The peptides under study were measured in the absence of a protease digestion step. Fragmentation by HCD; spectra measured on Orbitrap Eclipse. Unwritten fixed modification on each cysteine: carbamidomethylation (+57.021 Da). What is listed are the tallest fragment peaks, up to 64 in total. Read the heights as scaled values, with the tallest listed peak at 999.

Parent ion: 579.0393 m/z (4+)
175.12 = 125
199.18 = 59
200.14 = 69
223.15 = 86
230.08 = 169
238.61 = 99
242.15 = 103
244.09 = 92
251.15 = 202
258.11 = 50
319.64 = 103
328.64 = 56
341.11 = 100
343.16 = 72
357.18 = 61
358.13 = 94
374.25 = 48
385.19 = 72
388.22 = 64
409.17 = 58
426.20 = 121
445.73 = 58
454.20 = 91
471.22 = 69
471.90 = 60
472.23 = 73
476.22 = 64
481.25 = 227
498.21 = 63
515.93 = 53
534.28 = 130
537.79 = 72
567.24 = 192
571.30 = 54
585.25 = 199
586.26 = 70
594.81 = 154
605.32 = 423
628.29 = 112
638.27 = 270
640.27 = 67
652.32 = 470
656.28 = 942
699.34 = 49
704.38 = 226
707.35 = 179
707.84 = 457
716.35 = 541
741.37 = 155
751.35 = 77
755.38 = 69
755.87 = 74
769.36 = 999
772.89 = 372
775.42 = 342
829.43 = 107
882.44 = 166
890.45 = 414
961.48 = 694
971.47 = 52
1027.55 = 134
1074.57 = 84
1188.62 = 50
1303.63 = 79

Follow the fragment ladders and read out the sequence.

A precursor at m/z 579.0393 with charge 4+ means a neutral mass of 2312.128 Da.

With water plus a proton (19.018) as the starting point, the y ladder from the C-terminus reads:
y1 175.12: +156.10 = R
y3 374.25: +199.13 = maybe A + K; order not shown
y4 534.28: +160.03 = C(+57.02)
y5 605.32: +71.04 = A
y6 704.38: +99.06 = V
y7 775.42: +71.04 = A
y8 890.45: +115.03 = D
y9 961.48: +71.03 = A
y10 1074.57: +113.09 = L/I
y11 1188.62: +114.05 = N
From the last y ion to the whole peptide (MH+): 1124.52 = a gap of unknown composition

b series, N-terminal end first, starting from the mass of a proton (1.007):
b2 251.15: +250.14 = maybe H + L/I; order not shown
b4 498.21: +247.06 = maybe C(+57.02) + S; order not shown
b5 585.25: +87.04 = S
b6 656.28: +71.03 = A
b7 769.36: +113.08 = L/I
b8 882.44: +113.08 = L/I

Joining the ladders at b 882.44 and y 1188.62: 243.08 = maybe D + Q, or E + N, or G + W; order not shown

These steps get as far as [250.14][247.06]SALL[243.08]NLADAVAC[199.13]R, leaving the gaps open. Each L may be isoleucine.

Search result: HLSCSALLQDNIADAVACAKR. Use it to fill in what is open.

Gap 250.14 -> HL (250.143)
Gap 247.06 -> SC[Carbamidomethyl] (247.063)
Gap 243.08 -> QD (243.086)
Gap 199.13 -> AK (199.132)
Total: 2312.137 Da calculated, 2312.128 Da from the precursor.

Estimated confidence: near certain, 99%
Peak annotations:
m/z 175.12: y1
m/z 200.14: AK internal
m/z 223.15: a2
m/z 230.08: DN internal
m/z 242.15: LQ internal
m/z 244.09: QD internal
m/z 251.15: b2
m/z 258.11: ADA internal
m/z 319.64: b6-H2O^2
m/z 328.64: b6^2
m/z 343.16: DNI internal
m/z 358.13: QDN internal
m/z 374.25: y3
m/z 385.19: b7^2
m/z 388.22: y7^2
m/z 445.73: y8^2
m/z 471.22: LQDN internal
m/z 481.25: y9^2
m/z 498.21: b4
m/z 534.28: y4
m/z 537.79: y10^2
m/z 567.24: b5-H2O
m/z 585.25: b5
m/z 594.81: y11^2
m/z 605.32: y5
m/z 628.29: a6
m/z 638.27: b6-H2O
m/z 652.32: y12^2
m/z 656.28: b6
m/z 704.38: y6
m/z 707.35: y13-H2O^2
m/z 707.84: y13-NH3^2
m/z 716.35: y13^2
m/z 741.37: a7
m/z 751.35: b7-H2O
m/z 769.36: b7
m/z 772.89: y14^2
m/z 775.42: y7
m/z 829.43: y15^2
m/z 882.44: b8
m/z 890.45: y8
m/z 961.48: y9
m/z 1074.57: y10
m/z 1188.62: y11
m/z 1303.63: y12